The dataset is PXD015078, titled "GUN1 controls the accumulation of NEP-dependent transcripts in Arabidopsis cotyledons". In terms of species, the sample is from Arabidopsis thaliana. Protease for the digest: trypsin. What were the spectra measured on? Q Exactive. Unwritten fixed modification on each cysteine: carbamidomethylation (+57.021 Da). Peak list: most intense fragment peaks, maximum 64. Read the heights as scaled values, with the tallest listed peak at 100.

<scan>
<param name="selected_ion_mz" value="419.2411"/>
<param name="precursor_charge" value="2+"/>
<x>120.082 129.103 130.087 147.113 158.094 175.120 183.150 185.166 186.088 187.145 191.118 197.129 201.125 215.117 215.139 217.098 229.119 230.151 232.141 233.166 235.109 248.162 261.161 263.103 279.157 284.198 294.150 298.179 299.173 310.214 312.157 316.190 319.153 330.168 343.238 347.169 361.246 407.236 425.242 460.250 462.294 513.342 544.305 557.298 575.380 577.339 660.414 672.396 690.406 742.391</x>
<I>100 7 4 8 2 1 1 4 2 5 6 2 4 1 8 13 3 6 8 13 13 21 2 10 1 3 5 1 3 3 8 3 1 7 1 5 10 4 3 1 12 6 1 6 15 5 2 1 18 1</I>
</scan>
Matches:
  FDITLTK - near certain, 99%
Modified residues: none
Calculated mass: 836.4644 Da
Bond coverage: 6 of 6
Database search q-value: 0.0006
What each peak is: 120.082: F immonium; 248.162: y2; 690.406: y6; 575.380: y5; 235.109: a2; 462.294: y4; 361.246: y3; 263.103: b2; 147.113: y1; 215.139: internal IT; 312.157: internal DIT-H2O; 330.168: internal DIT; 129.103: y1-H2O; 230.151: y2-H2O; 187.145: internal IT-CO; 130.087: y1-NH3; 201.125: internal DI-CO; 316.190: internal TLT; 229.119: internal DI; 197.129: internal IT-H2O; 343.238: y3-H2O; 672.396: y6-H2O; 298.179: internal TLT-H2O